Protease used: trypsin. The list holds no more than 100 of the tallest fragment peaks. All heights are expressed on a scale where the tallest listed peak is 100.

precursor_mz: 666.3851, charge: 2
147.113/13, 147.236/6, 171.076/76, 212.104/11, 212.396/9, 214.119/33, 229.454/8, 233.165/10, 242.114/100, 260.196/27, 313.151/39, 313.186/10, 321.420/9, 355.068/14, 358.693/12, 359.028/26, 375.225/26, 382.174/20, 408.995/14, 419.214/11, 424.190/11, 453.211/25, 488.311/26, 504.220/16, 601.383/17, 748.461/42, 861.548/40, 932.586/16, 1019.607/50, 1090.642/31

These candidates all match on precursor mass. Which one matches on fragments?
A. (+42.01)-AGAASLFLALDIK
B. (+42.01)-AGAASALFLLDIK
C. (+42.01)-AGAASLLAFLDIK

Answer: B
Matches among the b and y ions: 10 for A, 13 for B and 10 for C.

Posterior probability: 99%
Matched peaks: {"147.113": "y1", "260.196": "y2", "375.225": "y3", "488.311": "y4", "601.383": "y5", "748.461": "y6", "861.548": "y7", "932.586": "y8", "1019.607": "y9", "1090.642": "y10", "171.076": "b2", "242.114": "b3", "313.151": "b4", "382.174": "b5-H2O", "453.211": "b6-H2O", "214.119": "a3"}